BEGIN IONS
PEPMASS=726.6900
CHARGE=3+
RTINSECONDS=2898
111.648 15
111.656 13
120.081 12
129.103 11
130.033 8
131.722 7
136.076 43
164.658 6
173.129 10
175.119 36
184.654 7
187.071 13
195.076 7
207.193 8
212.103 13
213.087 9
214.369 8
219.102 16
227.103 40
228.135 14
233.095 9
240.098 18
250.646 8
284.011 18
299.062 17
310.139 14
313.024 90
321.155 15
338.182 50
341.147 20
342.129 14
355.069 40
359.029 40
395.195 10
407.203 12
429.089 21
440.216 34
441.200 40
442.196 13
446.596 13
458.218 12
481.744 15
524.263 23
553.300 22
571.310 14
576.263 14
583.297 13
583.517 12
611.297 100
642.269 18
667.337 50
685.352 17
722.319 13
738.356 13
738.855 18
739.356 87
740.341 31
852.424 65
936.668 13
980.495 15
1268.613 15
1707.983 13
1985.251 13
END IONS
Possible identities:
  QETVINPETGEQIQSWYR (confidence 0.99)
Theoretical neutral mass: 2177.0389 Da
Precursor mass error: +4.2 ppm
Backbone bonds with an ion: 10 of 17
Protein: Dipeptidyl peptidase 3 (DPP3, Q9NY33)
Measured neutral mass: 2177.048 Da
Peak labels: 136.076 is imm Y, 175.119 is y_1, 187.071 is int GE, 212.103 is int NP, 227.103 is int PE, 228.135 is int IN, 240.098 is b_2-H2O, 321.155 is y_2-NH3, 338.182 is y_2, 341.147 is b_3-H2O, 342.129 is b_3-NH3, 440.216 is b_4-H2O, 441.200 is b_4-NH3, 442.196 is int NPET, 458.218 is b_4, 481.744 is y_7-H2O^2, 524.263 is y_3, 553.300 is b_5-H2O, 571.310 is b_5, 611.297 is y_4, 642.269 is int PETGEQ, 667.337 is b_6-H2O, 685.352 is b_6, 722.319 is y_5-NH3, 738.356 is y_12-H2O^2, 738.855 is y_12-H2O^2 isotope, 739.356 is y_5, 852.424 is y_6, 980.495 is y_7

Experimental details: Organism: Homo sapiens. For these spectra the fragmentation method was HCD.